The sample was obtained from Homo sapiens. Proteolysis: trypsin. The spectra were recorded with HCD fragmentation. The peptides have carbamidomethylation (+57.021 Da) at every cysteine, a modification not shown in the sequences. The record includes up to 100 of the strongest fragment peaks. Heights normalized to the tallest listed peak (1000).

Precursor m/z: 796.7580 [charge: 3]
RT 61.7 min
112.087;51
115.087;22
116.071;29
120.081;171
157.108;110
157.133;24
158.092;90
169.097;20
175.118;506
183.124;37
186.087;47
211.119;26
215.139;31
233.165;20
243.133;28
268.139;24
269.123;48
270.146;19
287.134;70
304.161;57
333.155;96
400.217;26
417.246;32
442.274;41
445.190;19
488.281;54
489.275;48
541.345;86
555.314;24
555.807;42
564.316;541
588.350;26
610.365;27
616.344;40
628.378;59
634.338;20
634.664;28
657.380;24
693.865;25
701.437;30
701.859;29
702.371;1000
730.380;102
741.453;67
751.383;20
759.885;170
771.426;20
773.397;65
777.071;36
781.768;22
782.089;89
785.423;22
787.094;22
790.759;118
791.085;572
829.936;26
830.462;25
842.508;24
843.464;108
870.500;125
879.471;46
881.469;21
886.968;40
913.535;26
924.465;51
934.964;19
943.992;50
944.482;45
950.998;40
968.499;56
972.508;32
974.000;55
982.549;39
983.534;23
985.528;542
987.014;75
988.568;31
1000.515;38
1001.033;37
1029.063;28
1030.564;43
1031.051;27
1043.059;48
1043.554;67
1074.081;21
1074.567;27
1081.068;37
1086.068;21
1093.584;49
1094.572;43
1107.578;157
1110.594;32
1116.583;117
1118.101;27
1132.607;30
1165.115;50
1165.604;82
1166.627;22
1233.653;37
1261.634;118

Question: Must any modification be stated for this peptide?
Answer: No modification to report.

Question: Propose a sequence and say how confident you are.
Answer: RATIVSLEDFEQRLNQAIER
Match confidence: high, 99%

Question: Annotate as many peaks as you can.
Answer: 702.37 is y11^2+ | 791.09 is prec-NH3^3+ | 985.53 is b9 | 564.32 is y9^2+ | 175.12 is y1 | 120.08 is immonium F | 759.89 is y12^2+ | 1107.58 is b19^2+ | 870.50 is b8 | 1261.63 is b11 | 790.76 is prec-H2O^3+ | 1116.58 is y19^2+ | 157.11 is y1-H2O | 843.46 is y7 | 730.38 is y6 | 158.09 is y1-NH3 | 541.35 is b5 | 287.13 is y2-NH3 | 1043.55 is b18^2+ iso1 | 741.45 is b7 | 773.40 is b13^2+ | 628.38 is b6 | 304.16 is y2 | 968.50 is b9-NH3 | 974.00 is y16^2+ | 488.28 is y4 | 112.09 is immonium R-NH3 | 924.47 is y15^2+ | 1043.06 is b18^2+ | 555.81 is y9-NH3^2+ | 442.27 is b4 | 886.97 is b15^2+ | 616.34 is y5 | 951.00 is b16^2+ | 982.55 is y8-NH3 | 1081.07 is y18^2+ | 1233.65 is a11 | 417.25 is y3 | 1110.59 is y9-NH3 | 215.14 is TI internal | 1132.61 is b10 | 243.13 is LE internal | 610.37 is b6-H2O | 829.94 is b14^2+ | 400.22 is y3-NH3 | 211.12 is b2-NH3 | 693.87 is y11-NH3^2+ | 555.31 is y9-H2O^2+ | 842.51 is a8 | 751.38 is y12-NH3^2+ | 445.19 is SLED internal

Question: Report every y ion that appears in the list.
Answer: y1, y2, y3, y4, y5, y6, y7, y9, y11, y12, y15, y16, y18 and y19.

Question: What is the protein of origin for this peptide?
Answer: Nuclear distribution protein nudE-like 1 (NDEL1, Q9GZM8), residues 130 to 149.

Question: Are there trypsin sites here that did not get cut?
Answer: 2: after R1 and R13.

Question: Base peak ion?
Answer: The signal at m/z 702.371 corresponds to y11^2+, namely the last 11 residues (FEQRLNQAIER), charge 2+.